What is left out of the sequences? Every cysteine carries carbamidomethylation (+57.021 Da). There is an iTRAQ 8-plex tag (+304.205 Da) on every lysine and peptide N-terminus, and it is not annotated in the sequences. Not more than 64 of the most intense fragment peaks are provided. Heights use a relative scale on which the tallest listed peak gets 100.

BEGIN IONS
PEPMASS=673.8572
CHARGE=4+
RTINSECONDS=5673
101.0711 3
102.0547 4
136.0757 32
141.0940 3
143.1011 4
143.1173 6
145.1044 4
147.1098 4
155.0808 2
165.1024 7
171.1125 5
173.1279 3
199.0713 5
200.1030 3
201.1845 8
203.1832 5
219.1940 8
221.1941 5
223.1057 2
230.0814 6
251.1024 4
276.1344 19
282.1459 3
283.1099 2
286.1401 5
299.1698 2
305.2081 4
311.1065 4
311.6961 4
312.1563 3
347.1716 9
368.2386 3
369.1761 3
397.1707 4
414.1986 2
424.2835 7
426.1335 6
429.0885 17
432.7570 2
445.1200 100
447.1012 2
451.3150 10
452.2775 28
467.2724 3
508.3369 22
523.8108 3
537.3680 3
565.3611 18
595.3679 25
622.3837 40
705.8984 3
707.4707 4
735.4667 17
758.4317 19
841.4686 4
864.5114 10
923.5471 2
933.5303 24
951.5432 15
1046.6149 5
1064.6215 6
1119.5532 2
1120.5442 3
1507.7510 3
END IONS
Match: FIGLESIFQAVDYM(+15.99)YSGK [99%]
Modifications: oxidation on M14
Calculated mass: 2691.4080 Da
Precursor mass error: -3.1 ppm
Intensity explained: 64%
Cleavages seen: 11 of 17
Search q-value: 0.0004
Protein: 15-oxoprostaglandin 13-reductase (Ptgr3, D4A264)
Residues: 343-360
Observed mass: 2691.400 Da
What each peak is:
101.0711 → imm(Q)
102.0547 → imm(E)
136.0757 → imm(Y)
143.1173 → int IG-CO
171.1125 → int IG
200.1030 → int QA
223.1057 → int YS-CO
251.1024 → int YS
276.1344 → int FQ
283.1099 → int YM(+15.99)-CO
286.1401 → int AVD
299.1698 → int QAV
305.2081 → cleaved tag
311.1065 → int YM(+15.99)
347.1716 → int FQA
414.1986 → int QAVD
424.2835 → a(1)
426.1335 → int DYM(+15.99)
451.3150 → y(1)
452.2775 → b(1)
508.3369 → y(2)
537.3680 → a(2)
565.3611 → b(2)
595.3679 → y(3)
622.3837 → b(3)
707.4707 → a(4)
735.4667 → b(4)
758.4317 → y(4)
841.4686 → y(5)-CH4SO
864.5114 → b(5)
923.5471 → a(6)
933.5303 → b(6)-H2O
951.5432 → b(6)
1046.6149 → b(7)-H2O
1064.6215 → b(7)
1119.5532 → y(7)-CH4SO
1120.5442 → y(7)-CH4SO+i

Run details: The material is from Rattus rattus. The digestion used trypsin. Fragmentation: HCD; instrument: LTQ Orbitrap Velos.